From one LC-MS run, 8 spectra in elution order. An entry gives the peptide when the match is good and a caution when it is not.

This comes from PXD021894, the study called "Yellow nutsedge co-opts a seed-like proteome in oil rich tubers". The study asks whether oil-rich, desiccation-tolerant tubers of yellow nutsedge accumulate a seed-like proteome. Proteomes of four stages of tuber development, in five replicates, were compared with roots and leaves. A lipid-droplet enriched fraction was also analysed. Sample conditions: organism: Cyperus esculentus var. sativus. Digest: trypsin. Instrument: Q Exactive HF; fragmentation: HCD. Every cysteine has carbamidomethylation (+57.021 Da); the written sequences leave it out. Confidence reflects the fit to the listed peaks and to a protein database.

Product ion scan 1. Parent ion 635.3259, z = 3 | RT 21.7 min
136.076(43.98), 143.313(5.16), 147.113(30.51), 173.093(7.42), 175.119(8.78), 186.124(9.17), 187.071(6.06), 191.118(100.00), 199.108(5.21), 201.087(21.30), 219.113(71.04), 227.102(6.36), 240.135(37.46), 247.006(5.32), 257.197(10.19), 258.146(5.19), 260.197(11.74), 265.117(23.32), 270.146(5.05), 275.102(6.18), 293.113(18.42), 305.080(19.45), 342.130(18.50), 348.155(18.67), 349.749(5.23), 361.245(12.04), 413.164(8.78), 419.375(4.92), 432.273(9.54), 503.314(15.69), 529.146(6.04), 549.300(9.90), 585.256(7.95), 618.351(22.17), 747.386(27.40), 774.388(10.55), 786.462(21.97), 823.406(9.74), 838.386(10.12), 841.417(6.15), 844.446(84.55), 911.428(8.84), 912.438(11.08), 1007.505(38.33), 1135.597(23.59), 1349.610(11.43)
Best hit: FAEYEKKYPEDAATLK selected as M+1
Reliability: 99%
Matched intensity: 80%; Residues whose order the peaks leave open: F1-A2, Y4-K6
Ion assignments:
136.076(43.98) = Imm-Y, 143.313(5.16) = ?, 147.113(30.51) = y1+, 173.093(7.42) = internal-AT, 175.119(8.78) = ?, 186.124(9.17) = ?, 187.071(6.06) = internal-DA, 191.118(100.00) = a2+, 199.108(5.21) = internal-PE-CO, 201.087(21.30) = internal-AE, 219.113(71.04) = b2+, 227.102(6.36) = internal-PE, 240.135(37.46) = internal-EK-H2O, 247.006(5.32) = ?, 257.197(10.19) = internal-KK, 258.146(5.19) = internal-EK, 260.197(11.74) = y2+, 265.117(23.32) = internal-EY-CO, 270.146(5.05) = ?, 275.102(6.18) = internal-EY-H2O, 293.113(18.42) = internal-EY, 305.080(19.45) = ?, 342.130(18.50) = internal-PED, 348.155(18.67) = b3+, 349.749(5.23) = ?, 361.245(12.04) = y3+, 413.164(8.78) = internal-PEDA, 419.375(4.92) = ?, 432.273(9.54) = ?, 503.314(15.69) = y5+, 529.146(6.04) = ?, 549.300(9.90) = internal-YEKK, 585.256(7.95) = internal-PEDAAT, 618.351(22.17) = y6+, 747.386(27.40) = y7+, 774.388(10.55) = ?, 786.462(21.97) = ?, 823.406(9.74) = ?, 838.386(10.12) = ?, 841.417(6.15) = ?, 844.446(84.55) = y8+, 911.428(8.84) = ?, 912.438(11.08) = ?, 1007.505(38.33) = y9+, 1135.597(23.59) = y10+, 1349.610(11.43) = ?

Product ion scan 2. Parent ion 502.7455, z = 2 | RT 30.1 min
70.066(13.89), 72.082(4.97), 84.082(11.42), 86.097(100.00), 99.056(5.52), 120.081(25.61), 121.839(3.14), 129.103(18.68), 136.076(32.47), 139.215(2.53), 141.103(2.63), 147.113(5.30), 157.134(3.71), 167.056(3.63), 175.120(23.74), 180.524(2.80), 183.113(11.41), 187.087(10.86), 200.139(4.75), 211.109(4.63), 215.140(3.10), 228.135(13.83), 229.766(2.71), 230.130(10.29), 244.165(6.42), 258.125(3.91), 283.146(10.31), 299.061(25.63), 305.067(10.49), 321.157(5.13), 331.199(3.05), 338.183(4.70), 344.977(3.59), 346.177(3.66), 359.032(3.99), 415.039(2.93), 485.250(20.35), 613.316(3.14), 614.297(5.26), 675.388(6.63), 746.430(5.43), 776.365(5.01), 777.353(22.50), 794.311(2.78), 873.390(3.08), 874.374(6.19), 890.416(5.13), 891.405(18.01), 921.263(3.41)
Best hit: INYQ[+0.9840]FYR
Reliability: 99%
Matched intensity: 52%; Residues whose order the peaks leave open: none
Ion assignments:
70.066(13.89) = ?, 72.082(4.97) = ?, 84.082(11.42) = ?, 86.097(100.00) = Imm-L/I, 99.056(5.52) = ?, 120.081(25.61) = Imm-F, 121.839(3.14) = ?, 129.103(18.68) = ?, 136.076(32.47) = Imm-Y, 139.215(2.53) = ?, 141.103(2.63) = ?, 147.113(5.30) = ?, 157.134(3.71) = ?, 167.056(3.63) = ?, 175.120(23.74) = y1+, 180.524(2.80) = ?, 183.113(11.41) = ?, 187.087(10.86) = ?, 200.139(4.75) = a2+, 211.109(4.63) = b2-NH3+, 215.140(3.10) = ?, 228.135(13.83) = b2+, 229.766(2.71) = ?, 230.130(10.29) = ?, 244.165(6.42) = ?, 258.125(3.91) = ?, 283.146(10.31) = ?, 299.061(25.63) = ?, 305.067(10.49) = ?, 321.157(5.13) = y2-NH3+, 331.199(3.05) = ?, 338.183(4.70) = y2+, 344.977(3.59) = ?, 346.177(3.66) = ?, 359.032(3.99) = ?, 415.039(2.93) = ?, 485.250(20.35) = y3+, 613.316(3.14) = ?, 614.297(5.26) = y4+, 675.388(6.63) = ?, 746.430(5.43) = ?, 776.365(5.01) = ?, 777.353(22.50) = ?, 794.311(2.78) = ?, 873.390(3.08) = ?, 874.374(6.19) = y6-NH3+, 890.416(5.13) = ?, 891.405(18.01) = y6+, 921.263(3.41) = ?

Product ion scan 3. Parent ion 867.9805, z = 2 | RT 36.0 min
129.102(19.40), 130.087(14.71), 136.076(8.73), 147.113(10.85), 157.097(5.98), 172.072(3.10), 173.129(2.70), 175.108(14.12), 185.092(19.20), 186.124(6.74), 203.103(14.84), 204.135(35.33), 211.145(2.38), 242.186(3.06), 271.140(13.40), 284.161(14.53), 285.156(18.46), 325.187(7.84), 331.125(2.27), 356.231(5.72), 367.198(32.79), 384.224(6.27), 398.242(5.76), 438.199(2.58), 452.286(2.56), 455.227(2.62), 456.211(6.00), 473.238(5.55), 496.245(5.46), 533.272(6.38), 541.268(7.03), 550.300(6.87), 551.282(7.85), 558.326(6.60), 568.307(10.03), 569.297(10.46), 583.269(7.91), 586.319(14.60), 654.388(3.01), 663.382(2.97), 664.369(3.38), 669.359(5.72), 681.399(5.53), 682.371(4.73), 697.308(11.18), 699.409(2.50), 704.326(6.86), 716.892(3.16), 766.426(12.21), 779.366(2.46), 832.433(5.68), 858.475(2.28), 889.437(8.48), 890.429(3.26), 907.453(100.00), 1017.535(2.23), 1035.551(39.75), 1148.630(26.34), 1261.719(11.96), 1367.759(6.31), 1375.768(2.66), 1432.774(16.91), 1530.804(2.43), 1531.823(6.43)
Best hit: TTVGNLLKPLNSEYGK selected as M+1
Reliability: 99%
Matched intensity: 90%; Residues whose order the peaks leave open: P9-L10
Ion assignments:
129.102(19.40) = y1-H2O+, 130.087(14.71) = y1-NH3+, 136.076(8.73) = Imm-Y, 147.113(10.85) = y1+, 157.097(5.98) = internal-VG, 172.072(3.10) = internal-GN, 173.129(2.70) = ?, 175.108(14.12) = a2+, 185.092(19.20) = b2-H2O+, 186.124(6.74) = y2-H2O+, 203.103(14.84) = b2+, 204.135(35.33) = y2+, 211.145(2.38) = internal-PL, 242.186(3.06) = internal-LK, 271.140(13.40) = internal-VGN, 284.161(14.53) = b3-H2O+, 285.156(18.46) = internal-GNL, 325.187(7.84) = internal-PLN, 331.125(2.27) = internal-NSE, 356.231(5.72) = ?, 367.198(32.79) = y3+, 384.224(6.27) = internal-VGNL, 398.242(5.76) = internal-GNLL, 438.199(2.58) = ?, 452.286(2.56) = ?, 455.227(2.62) = b5-H2O+, 456.211(6.00) = b5-NH3+, 473.238(5.55) = b5+, 496.245(5.46) = y4+, 533.272(6.38) = ?, 541.268(7.03) = ?, 550.300(6.87) = ?, 551.282(7.85) = ?, 558.326(6.60) = a6+, 568.307(10.03) = b6-H2O+, 569.297(10.46) = b6-NH3+, 583.269(7.91) = y5+, 586.319(14.60) = b6+, 654.388(3.01) = ?, 663.382(2.97) = ?, 664.369(3.38) = ?, 669.359(5.72) = ?, 681.399(5.53) = b7-H2O+, 682.371(4.73) = b7-NH3+, 697.308(11.18) = y6+, 699.409(2.50) = b7+, 704.326(6.86) = internal-PLNSEY, 716.892(3.16) = y13++, 766.426(12.21) = y14++, 779.366(2.46) = ?, 832.433(5.68) = ?, 858.475(2.28) = precursor-H2O++, 889.437(8.48) = y8-H2O+, 890.429(3.26) = y8-NH3+, 907.453(100.00) = y8+, 1017.535(2.23) = y9-H2O+, 1035.551(39.75) = y9+, 1148.630(26.34) = y10+, 1261.719(11.96) = y11+, 1367.759(6.31) = b13+, 1375.768(2.66) = y12+, 1432.774(16.91) = y13+, 1530.804(2.43) = b14+, 1531.823(6.43) = y14+

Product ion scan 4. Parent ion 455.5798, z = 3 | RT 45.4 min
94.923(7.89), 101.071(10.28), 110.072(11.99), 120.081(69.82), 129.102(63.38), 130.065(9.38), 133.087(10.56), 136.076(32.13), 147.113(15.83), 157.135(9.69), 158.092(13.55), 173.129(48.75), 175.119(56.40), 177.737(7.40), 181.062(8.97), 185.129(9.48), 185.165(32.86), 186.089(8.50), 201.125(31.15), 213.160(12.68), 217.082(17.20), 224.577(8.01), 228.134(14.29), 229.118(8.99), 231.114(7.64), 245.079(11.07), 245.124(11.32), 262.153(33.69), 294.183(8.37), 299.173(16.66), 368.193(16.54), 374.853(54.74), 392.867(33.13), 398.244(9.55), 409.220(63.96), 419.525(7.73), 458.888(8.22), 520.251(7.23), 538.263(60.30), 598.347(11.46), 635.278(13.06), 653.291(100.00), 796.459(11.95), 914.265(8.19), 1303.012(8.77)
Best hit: IVQGLSIDEFSR selected as M+1
Reliability: 99%
Matched intensity: 64%; Residues whose order the peaks leave open: I1-V2, Q3-G4, L5-I7
Ion assignments:
94.923(7.89) = ?, 101.071(10.28) = Imm-Q, 110.072(11.99) = ?, 120.081(69.82) = Imm-F, 129.102(63.38) = ?, 130.065(9.38) = ?, 133.087(10.56) = ?, 136.076(32.13) = ?, 147.113(15.83) = ?, 157.135(9.69) = ?, 158.092(13.55) = y1-NH3+, 173.129(48.75) = internal-LS-CO, 175.119(56.40) = y1+, 177.737(7.40) = ?, 181.062(8.97) = ?, 185.129(9.48) = ?, 185.165(32.86) = a2+, 186.089(8.50) = internal-QG, 201.125(31.15) = internal-LS, 213.160(12.68) = b2+, 217.082(17.20) = internal-DE-CO, 224.577(8.01) = ?, 228.134(14.29) = internal-VQ, 229.118(8.99) = internal-ID, 231.114(7.64) = ?, 245.079(11.07) = internal-DE, 245.124(11.32) = y2-NH3+, 262.153(33.69) = y2+, 294.183(8.37) = ?, 299.173(16.66) = internal-QGL, 368.193(16.54) = ?, 374.853(54.74) = ?, 392.867(33.13) = ?, 398.244(9.55) = b4+, 409.220(63.96) = y3+, 419.525(7.73) = ?, 458.888(8.22) = ?, 520.251(7.23) = y4-H2O+, 538.263(60.30) = y4+, 598.347(11.46) = ?, 635.278(13.06) = y5-H2O+, 653.291(100.00) = y5+, 796.459(11.95) = ?, 914.265(8.19) = ?, 1303.012(8.77) = ?

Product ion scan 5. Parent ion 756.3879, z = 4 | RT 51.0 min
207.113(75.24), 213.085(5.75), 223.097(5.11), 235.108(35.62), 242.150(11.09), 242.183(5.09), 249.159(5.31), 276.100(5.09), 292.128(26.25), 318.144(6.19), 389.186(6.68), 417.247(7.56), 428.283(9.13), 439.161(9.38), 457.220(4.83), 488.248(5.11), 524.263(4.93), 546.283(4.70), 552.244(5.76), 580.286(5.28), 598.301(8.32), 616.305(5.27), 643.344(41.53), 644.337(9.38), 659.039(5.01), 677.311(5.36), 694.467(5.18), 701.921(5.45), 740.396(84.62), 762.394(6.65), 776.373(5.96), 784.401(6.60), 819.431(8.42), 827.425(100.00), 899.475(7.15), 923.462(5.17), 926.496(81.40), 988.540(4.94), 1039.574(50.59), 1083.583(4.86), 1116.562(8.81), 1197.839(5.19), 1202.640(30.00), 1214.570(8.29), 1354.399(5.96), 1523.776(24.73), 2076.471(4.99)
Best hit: YAGM[+15.9949]LQYDGELKLPSHYLVSPPEIER selected as M+1
Reliability: 98%
Matched intensity: 80%; Residues whose order the peaks leave open: Y1-A2, Q6-L13, P14-H16, I24-R26
Ion assignments:
207.113(75.24) = a2+, 213.085(5.75) = ?, 223.097(5.11) = ?, 235.108(35.62) = b2+, 242.150(11.09) = internal-LQ, 242.183(5.09) = ?, 249.159(5.31) = ?, 276.100(5.09) = internal-AGM[+15.9949], 292.128(26.25) = b3+, 318.144(6.19) = ?, 389.186(6.68) = internal-M[+15.9949]LQ, 417.247(7.56) = y3+, 428.283(9.13) = ?, 439.161(9.38) = b4+, 457.220(4.83) = ?, 488.248(5.11) = b5-CH4SO+, 524.263(4.93) = ?, 546.283(4.70) = y4+, 552.244(5.76) = b5+, 580.286(5.28) = ?, 598.301(8.32) = internal-PSHYL, 616.305(5.27) = b6-CH4SO+, 643.344(41.53) = y5+, 644.337(9.38) = ?, 659.039(5.01) = ?, 677.311(5.36) = ?, 694.467(5.18) = ?, 701.921(5.45) = ?, 740.396(84.62) = y6+, 762.394(6.65) = y13++, 776.373(5.96) = ?, 784.401(6.60) = ?, 819.431(8.42) = ?, 827.425(100.00) = y7+, 899.475(7.15) = ?, 923.462(5.17) = ?, 926.496(81.40) = y8+, 988.540(4.94) = ?, 1039.574(50.59) = y9+, 1083.583(4.86) = ?, 1116.562(8.81) = ?, 1197.839(5.19) = ?, 1202.640(30.00) = y10+, 1214.570(8.29) = ?, 1354.399(5.96) = ?, 1523.776(24.73) = y13+, 2076.471(4.99) = ?

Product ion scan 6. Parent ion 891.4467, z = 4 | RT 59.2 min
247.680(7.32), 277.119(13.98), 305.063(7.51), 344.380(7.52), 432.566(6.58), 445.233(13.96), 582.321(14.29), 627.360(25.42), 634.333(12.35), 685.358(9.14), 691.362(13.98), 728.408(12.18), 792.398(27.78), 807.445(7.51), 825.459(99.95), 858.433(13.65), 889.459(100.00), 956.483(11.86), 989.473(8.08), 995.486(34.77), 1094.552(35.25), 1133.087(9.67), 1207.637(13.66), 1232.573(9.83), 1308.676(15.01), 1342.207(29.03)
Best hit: KAQVEEFYVITWTSPKEQVFEMPTGGAAIM[+15.9949]R selected as M+3
Reliability: 70%
Competing matches: KAQVEEFYVITWTSPKEQ[+0.9840]VFEMPTGGAAIM[+15.9949]R selected as M+2 (confidence 20%)
Ion assignments for the leading candidate:
247.680(7.32) = ?, 277.119(13.98) = internal-EF, 305.063(7.51) = ?, 344.380(7.52) = ?, 432.566(6.58) = ?, 445.233(13.96) = y9++, 582.321(14.29) = ?, 627.360(25.42) = y7-CH4SO+, 634.333(12.35) = y6+, 685.358(9.14) = b6+, 691.362(13.98) = y7+, 728.408(12.18) = y8-CH4SO+, 792.398(27.78) = y8+, 807.445(7.51) = ?, 825.459(99.95) = y9-CH4SO+, 858.433(13.65) = ?, 889.459(100.00) = y9+, 956.483(11.86) = ?, 989.473(8.08) = ?, 995.486(34.77) = b8+, 1094.552(35.25) = b9+, 1133.087(9.67) = ?, 1207.637(13.66) = b10+, 1232.573(9.83) = ?, 1308.676(15.01) = b11+, 1342.207(29.03) = ?

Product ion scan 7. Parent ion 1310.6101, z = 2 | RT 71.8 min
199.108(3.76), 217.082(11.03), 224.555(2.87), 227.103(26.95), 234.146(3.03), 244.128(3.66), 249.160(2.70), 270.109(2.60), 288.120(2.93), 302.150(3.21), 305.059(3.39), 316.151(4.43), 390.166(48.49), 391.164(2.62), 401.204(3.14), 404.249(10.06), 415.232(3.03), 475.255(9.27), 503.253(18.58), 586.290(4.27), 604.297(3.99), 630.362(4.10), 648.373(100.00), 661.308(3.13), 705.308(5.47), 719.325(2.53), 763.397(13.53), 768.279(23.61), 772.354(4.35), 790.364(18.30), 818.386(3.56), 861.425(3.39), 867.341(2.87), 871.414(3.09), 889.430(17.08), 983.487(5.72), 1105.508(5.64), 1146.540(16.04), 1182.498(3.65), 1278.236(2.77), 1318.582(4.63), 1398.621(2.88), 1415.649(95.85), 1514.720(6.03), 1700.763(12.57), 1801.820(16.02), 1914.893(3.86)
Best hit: SEVPDYLNGEVPGDYGYDPFGLSK selected as M+2
Reliability: 80%
Competing matches: SEVPDYLN[+0.9840]GEVPGDYGYDPFGLSK selected as M+1 (confidence 20%)
Ion assignments for the leading candidate:
199.108(3.76) = ?, 217.082(11.03) = b2+, 224.555(2.87) = ?, 227.103(26.95) = ?, 234.146(3.03) = y2+, 244.128(3.66) = ?, 249.160(2.70) = ?, 270.109(2.60) = internal-PGD, 288.120(2.93) = ?, 302.150(3.21) = internal-PFG, 305.059(3.39) = ?, 316.151(4.43) = b3+, 390.166(48.49) = ?, 391.164(2.62) = ?, 401.204(3.14) = ?, 404.249(10.06) = y4+, 415.232(3.03) = internal-PFGL, 475.255(9.27) = ?, 503.253(18.58) = ?, 586.290(4.27) = ?, 604.297(3.99) = ?, 630.362(4.10) = y6-H2O+, 648.373(100.00) = y6+, 661.308(3.13) = ?, 705.308(5.47) = ?, 719.325(2.53) = ?, 763.397(13.53) = y7+, 768.279(23.61) = ?, 772.354(4.35) = ?, 790.364(18.30) = ?, 818.386(3.56) = ?, 861.425(3.39) = ?, 867.341(2.87) = ?, 871.414(3.09) = ?, 889.430(17.08) = ?, 983.487(5.72) = y9+, 1105.508(5.64) = ?, 1146.540(16.04) = y10+, 1182.498(3.65) = ?, 1278.236(2.77) = ?, 1318.582(4.63) = y12+, 1398.621(2.88) = y13-NH3+, 1415.649(95.85) = y13+, 1514.720(6.03) = y14+, 1700.763(12.57) = y16+, 1801.820(16.02) = ?, 1914.893(3.86) = ?

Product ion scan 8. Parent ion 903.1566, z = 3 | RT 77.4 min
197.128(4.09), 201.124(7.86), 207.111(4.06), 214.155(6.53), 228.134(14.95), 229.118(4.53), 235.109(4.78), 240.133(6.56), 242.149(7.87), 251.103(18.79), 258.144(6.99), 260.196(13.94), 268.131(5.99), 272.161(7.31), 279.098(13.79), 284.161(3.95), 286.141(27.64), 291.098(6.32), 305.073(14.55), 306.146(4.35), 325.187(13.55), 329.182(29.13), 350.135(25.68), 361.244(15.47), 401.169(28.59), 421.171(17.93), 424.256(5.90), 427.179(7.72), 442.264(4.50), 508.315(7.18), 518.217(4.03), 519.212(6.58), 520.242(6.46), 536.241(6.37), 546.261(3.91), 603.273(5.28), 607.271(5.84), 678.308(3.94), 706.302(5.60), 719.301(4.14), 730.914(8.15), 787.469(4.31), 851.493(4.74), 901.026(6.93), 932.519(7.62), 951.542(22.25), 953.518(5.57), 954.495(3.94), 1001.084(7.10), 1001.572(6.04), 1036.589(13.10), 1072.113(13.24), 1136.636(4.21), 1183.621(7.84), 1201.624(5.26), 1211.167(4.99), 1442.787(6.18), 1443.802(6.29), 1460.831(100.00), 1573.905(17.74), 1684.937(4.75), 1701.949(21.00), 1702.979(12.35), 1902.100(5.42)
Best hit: DGIDYAAVTVQLPGGERVPFLFTIK selected as M+1
Reliability: 99%
Matched intensity: 80%; Residues whose order the peaks leave open: D1-I3, P13-L21, I24-K25
Ion assignments:
197.128(4.09) = internal-VP, 201.124(7.86) = internal-VT, 207.111(4.06) = ?, 214.155(6.53) = internal-QL-CO, 228.134(14.95) = internal-VQ, 229.118(4.53) = internal-ID, 235.109(4.78) = internal-YA, 240.133(6.56) = ?, 242.149(7.87) = internal-QL, 251.103(18.79) = internal-DY-CO, 258.144(6.99) = a3+, 260.196(13.94) = y2+, 268.131(5.99) = b3-H2O+, 272.161(7.31) = internal-AVT, 279.098(13.79) = internal-DY, 284.161(3.95) = ?, 286.141(27.64) = b3+, 291.098(6.32) = ?, 305.073(14.55) = ?, 306.146(4.35) = internal-YAA, 325.187(13.55) = internal-LPGG, 329.182(29.13) = internal-TVQ, 350.135(25.68) = internal-DYA, 361.244(15.47) = y3+, 401.169(28.59) = b4+, 421.171(17.93) = internal-DYAA, 424.256(5.90) = y7-H2O++, 427.179(7.72) = ?, 442.264(4.50) = internal-TVQL, 508.315(7.18) = y4+, 518.217(4.03) = ?, 519.212(6.58) = ?, 520.242(6.46) = ?, 536.241(6.37) = ?, 546.261(3.91) = ?, 603.273(5.28) = ?, 607.271(5.84) = ?, 678.308(3.94) = a7+, 706.302(5.60) = b7+, 719.301(4.14) = ?, 730.914(8.15) = y13++, 787.469(4.31) = y14++, 851.493(4.74) = y15++, 901.026(6.93) = y16++, 932.519(7.62) = ?, 951.542(22.25) = y17++, 953.518(5.57) = ?, 954.495(3.94) = ?, 1001.084(7.10) = y18++, 1001.572(6.04) = ?, 1036.589(13.10) = y19++, 1072.113(13.24) = y20++, 1136.636(4.21) = ?, 1183.621(7.84) = ?, 1201.624(5.26) = ?, 1211.167(4.99) = y22++, 1442.787(6.18) = y13-H2O+, 1443.802(6.29) = y13-NH3+, 1460.831(100.00) = y13+, 1573.905(17.74) = y14+, 1684.937(4.75) = y15-NH3+, 1701.949(21.00) = y15+, 1702.979(12.35) = ?, 1902.100(5.42) = y17+